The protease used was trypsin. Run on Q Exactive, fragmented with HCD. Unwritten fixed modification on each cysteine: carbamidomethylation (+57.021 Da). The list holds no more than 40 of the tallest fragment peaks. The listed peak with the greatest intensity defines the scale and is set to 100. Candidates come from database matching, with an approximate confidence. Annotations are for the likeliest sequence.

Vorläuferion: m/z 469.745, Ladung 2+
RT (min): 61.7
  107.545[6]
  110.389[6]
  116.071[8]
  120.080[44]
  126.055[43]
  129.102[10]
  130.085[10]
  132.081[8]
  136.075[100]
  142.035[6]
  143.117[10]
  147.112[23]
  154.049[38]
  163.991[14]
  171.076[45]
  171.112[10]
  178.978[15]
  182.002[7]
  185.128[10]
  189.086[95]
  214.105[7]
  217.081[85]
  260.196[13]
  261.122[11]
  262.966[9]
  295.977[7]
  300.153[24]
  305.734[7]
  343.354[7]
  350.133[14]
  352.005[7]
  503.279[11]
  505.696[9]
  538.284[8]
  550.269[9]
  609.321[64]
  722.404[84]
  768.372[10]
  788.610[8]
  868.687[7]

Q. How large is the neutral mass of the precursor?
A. 937.475 Da, found by subtracting 1.00728 from the m/z and multiplying the difference by 2.

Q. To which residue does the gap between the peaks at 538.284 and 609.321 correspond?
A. It works out to 71.037, which fits alanine (A) (residue mass 71.037).

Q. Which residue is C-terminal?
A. K = lysine.

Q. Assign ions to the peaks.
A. Imm-Y = 136.08, a2 = 189.09, b2 = 217.08, y6 = 722.40, y5 = 609.32, internal LAD = 300.15, y1 = 147.11, internal ADY = 350.13, y2 = 260.20, y1-NH3 = 130.09, y1-H2O = 129.10, internal LA = 185.13, y4 = 538.28

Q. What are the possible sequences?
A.
1. SELADYLK, 98%

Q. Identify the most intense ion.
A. The ion observed at m/z 136.075 is Imm-Y. It represents the immonium ion of tyrosine.

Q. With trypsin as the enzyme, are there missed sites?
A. Zero.

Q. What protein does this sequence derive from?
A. BMA-NOL-5, isoform b (bma-nol-58, A0A0J9Y642), residues 267 to 274 (other genes whose proteins hold it: 1).

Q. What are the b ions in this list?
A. b2.